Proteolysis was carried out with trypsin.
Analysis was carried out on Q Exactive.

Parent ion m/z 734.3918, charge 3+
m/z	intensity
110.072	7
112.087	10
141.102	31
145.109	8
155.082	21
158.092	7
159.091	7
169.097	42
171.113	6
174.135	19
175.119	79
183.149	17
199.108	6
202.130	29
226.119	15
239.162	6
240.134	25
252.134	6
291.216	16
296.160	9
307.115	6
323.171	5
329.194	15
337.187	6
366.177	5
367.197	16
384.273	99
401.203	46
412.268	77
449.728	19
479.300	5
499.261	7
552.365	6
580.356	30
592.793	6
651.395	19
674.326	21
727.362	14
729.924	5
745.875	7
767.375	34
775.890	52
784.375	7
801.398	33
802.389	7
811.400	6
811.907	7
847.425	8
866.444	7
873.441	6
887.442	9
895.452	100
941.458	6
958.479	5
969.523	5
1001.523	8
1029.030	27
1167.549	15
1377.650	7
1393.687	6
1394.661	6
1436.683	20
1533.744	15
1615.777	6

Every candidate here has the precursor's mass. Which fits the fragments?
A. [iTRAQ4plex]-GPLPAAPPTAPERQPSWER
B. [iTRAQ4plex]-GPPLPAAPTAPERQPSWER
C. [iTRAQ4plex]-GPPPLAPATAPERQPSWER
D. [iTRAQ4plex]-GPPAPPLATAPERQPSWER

A
Counting the matched b and y ions gives 13 for A, 7 for B, 6 for C and 6 for D.

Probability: 99%
Peaks accounted for: imm R-NH3 at 112.087; PA-CO internal at 141.102; tag ion at 145.109; y1-NH3 at 158.092; imm W at 159.091; PA internal at 169.097; PT-CO internal at 171.113; a1 at 174.135; y1 at 175.119; PT internal at 199.108; b1 at 202.130; QP internal at 226.119; PAA internal at 240.134; PPT internal at 296.160; PAAP internal at 337.187; APPT internal at 367.197; a3 at 384.273; b3 at 412.268; a5 at 552.365; b5 at 580.356; y9 2+ at 592.793; b6 at 651.395; y5 at 674.326; y12 2+ at 727.362; y13-NH3 2+ at 767.375; y13 2+ at 775.890; y6-H2O at 784.375; y6 at 802.389; y14 2+ at 811.400; y14 2+ isotope at 811.907; y16 2+ at 895.452; y7-NH3 at 941.458; y7 at 958.479; y9-NH3 at 1167.549; y12-NH3 at 1436.683; y13-NH3 at 1533.744